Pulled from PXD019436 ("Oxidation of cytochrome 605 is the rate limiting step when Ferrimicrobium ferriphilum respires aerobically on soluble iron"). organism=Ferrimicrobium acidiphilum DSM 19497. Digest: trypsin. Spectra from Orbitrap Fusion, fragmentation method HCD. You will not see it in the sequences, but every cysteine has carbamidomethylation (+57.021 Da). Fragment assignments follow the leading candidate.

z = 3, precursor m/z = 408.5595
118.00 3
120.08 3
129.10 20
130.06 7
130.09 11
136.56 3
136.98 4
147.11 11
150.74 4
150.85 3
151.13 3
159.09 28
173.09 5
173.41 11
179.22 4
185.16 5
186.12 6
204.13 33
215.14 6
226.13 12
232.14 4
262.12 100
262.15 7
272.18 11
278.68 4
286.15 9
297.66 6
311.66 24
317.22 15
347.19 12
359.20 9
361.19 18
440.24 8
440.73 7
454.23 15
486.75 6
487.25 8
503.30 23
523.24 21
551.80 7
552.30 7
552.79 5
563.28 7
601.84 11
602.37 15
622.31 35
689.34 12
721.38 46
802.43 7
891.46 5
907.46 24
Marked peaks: y1 = 147.11, y2 = 204.13, y3 = 317.22, y4 = 503.30, y5 = 602.37, b4 = 523.24, b4++ = 262.12, b5 = 622.31, b5++ = 311.66, b6 = 721.38, b6++ = 361.19, b7 = 907.46, b7++ = 454.23, y1-H2O = 129.10, y1-NH3 = 130.09, y2-H2O = 186.12, int VW = 286.15, immonium W = 159.09
Top candidate: HRNDVVWIGK
Confidence: confident, 99%
Lower-ranked matches: none found
PTMs: none
Elemental formula: C55H86N18O14
Precursor error: -0.3 ppm
Intensity explained: 68%
Bond coverage: 6 of 9
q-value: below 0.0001
Source protein: CDP-diacylglycerol--glycerol-3-phosphate 3-phosphatidyltransferase (pgsA, A0A0D8FYW2)